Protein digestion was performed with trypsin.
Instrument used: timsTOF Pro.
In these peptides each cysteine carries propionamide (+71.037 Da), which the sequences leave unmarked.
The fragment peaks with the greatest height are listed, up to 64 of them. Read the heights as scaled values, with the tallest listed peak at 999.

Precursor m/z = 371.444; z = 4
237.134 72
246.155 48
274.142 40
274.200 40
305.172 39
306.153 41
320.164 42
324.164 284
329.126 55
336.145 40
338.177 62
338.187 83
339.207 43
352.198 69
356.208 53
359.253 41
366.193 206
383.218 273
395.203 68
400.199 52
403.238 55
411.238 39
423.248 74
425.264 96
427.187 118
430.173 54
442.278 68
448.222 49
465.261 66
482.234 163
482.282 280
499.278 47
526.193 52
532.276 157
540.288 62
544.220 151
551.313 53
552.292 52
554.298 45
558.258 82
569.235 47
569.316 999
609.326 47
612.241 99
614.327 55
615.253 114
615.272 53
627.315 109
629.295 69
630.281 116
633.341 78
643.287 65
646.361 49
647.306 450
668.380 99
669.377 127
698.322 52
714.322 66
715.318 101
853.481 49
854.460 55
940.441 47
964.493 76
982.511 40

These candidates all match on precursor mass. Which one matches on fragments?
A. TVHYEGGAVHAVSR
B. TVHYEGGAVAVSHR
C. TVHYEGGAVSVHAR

C, peptide TVHYEGGAVSVHAR. Matched ions (b and y): 6 for A, 6 for B and 9 for C.

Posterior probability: 99%
Matched peaks:
* 246.16 = y2
* 338.19 = b3
* 366.19 = y3-17
* 383.22 = y3
* 395.20 = internal SVHA
* 400.20 = internal VHY
* 430.17 = internal HYE
* 465.26 = y4-17
* 482.28 = y4
* 551.31 = y5-18
* 552.29 = y5-17
* 569.32 = y5
* 630.28 = b5
* 668.38 = y6
* 853.48 = y9
* 964.49 = y10-18
* 982.51 = y10